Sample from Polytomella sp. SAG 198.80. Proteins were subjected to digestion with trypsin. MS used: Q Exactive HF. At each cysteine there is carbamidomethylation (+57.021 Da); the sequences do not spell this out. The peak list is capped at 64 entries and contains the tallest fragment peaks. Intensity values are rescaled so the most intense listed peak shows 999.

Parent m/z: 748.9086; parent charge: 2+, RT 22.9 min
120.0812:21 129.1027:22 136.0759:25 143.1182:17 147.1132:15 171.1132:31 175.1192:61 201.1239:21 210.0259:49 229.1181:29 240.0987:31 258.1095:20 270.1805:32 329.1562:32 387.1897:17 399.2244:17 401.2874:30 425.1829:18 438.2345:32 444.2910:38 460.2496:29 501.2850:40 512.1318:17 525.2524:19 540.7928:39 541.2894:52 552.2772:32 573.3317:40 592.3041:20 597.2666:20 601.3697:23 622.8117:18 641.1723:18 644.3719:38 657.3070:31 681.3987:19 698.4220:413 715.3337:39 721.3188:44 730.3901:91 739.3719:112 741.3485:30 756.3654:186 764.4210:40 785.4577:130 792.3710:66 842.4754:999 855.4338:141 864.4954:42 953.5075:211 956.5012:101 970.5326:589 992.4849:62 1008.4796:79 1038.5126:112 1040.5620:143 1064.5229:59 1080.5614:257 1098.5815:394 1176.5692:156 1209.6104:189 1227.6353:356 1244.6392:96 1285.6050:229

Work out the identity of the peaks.
175.1192: y1; 401.2874: y3; 601.3697: y5; 698.4220: y6; 785.4577: y7; 842.4754: y8; 970.5326: y9; 1227.6353: y11; 171.1132: b2; 270.1805: b3; 399.2244: b4; 1209.6104: b12; 681.3987: y6-NH3; 953.5075: y9-NH3; 540.7928: y10-H2O^2; 541.2894: y10-NH3^2; 143.1182: a2; 201.1239: int VE-CO; 229.1181: int VE; 240.0987: int EQ-H2O; 258.1095: int EQ

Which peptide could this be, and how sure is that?
GIVEQQGSPAEIIR (near certain, 99%)

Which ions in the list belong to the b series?
b2, b3, b4 and b12.

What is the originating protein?
ABC transporter domain-containing protein (PPAR00522_LOCUS5800, A0A7S0UQV4, Polytomella parva), residues 303 to 316.